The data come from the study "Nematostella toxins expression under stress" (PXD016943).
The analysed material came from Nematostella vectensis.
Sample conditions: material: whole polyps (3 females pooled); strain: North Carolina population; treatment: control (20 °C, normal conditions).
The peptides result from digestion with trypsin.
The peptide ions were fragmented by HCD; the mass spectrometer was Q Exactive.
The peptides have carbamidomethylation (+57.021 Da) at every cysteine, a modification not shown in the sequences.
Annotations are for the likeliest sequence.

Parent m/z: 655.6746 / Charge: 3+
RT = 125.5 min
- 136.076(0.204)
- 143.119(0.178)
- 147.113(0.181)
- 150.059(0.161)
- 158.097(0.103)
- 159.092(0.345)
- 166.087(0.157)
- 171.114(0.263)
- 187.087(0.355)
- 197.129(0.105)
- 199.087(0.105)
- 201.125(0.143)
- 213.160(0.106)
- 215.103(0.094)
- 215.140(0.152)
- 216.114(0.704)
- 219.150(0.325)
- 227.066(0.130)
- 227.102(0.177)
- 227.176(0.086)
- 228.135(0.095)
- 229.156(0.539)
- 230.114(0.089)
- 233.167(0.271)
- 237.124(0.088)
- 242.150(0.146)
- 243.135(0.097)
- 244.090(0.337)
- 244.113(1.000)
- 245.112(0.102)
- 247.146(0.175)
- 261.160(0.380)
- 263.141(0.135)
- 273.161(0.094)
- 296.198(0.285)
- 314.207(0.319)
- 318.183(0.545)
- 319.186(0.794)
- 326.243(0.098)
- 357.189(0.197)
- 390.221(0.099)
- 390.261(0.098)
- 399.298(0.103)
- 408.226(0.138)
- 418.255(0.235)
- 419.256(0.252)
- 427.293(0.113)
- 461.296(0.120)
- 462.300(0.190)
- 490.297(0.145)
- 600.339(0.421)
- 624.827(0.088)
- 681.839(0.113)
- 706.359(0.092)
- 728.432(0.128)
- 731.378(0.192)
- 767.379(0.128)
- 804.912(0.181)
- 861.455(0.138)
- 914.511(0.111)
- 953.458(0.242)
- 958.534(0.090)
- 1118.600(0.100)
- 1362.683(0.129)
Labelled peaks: 147.113 -> y1; 159.092 -> Imm-W; 216.114 -> a2; 357.189 -> b3; 600.339 -> y5; 681.839 -> y11++; 728.432 -> y6; 731.378 -> y12++; 804.912 -> y13++; 861.455 -> y14++; 914.511 -> y7; 1118.600 -> y9; 1362.683 -> y11
Sequence: GWLFVDEGFWKPDQIK
Estimated confidence: almost certain, 99%
Modifications: none
Elemental formula: C96H133N21O24
Intensity explained: 22%
Bond coverage: 9 of 15
Protein match: Alpha-N-acetylglucosaminidase (NEMVEDRAFT_v1g89359, A7RQ06)
Observed mass: 1964.002 Da